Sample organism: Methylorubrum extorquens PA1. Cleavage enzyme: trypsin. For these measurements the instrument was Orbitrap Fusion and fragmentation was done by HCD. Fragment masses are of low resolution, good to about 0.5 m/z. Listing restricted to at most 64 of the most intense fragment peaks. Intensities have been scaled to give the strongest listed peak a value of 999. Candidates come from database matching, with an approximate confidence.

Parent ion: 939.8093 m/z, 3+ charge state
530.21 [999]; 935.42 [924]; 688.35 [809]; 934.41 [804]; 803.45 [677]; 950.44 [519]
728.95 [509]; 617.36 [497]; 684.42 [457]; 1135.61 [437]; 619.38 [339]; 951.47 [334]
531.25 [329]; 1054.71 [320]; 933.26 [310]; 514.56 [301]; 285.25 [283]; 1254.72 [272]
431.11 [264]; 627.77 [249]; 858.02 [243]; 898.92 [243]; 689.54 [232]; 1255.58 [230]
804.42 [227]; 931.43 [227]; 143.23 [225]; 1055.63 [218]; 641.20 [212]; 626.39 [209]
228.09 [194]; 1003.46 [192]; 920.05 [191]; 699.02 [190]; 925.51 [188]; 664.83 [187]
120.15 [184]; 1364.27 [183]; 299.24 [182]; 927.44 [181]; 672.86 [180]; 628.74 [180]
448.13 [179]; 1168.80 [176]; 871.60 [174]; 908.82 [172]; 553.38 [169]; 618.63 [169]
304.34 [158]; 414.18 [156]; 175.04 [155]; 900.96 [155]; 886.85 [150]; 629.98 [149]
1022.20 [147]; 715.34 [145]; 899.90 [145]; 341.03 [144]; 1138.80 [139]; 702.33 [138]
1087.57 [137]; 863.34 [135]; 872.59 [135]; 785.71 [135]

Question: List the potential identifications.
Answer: GINLAQDDKVISMAILNAFDASPEER (0.99)

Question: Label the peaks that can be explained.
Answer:
120.15  Imm-F
143.23  a2
175.04  y1
285.25  b3
299.24  b6^2
304.34  y2
530.21  y4
531.25  y4 13C
617.36  y5
684.42  b13-H2O^2 or a7
688.35  y6
689.54  y6 13C
728.95  b14^2
785.71  b15^2
803.45  y7
804.42  y7 13C
898.92  b17^2
925.51  b18-H2O^2
950.44  y8
951.47  y8 13C
1003.46  y9-H2O
1054.71  b10
1055.63  b10 13C
1135.61  y10
1254.72  b12
1255.58  b12 13C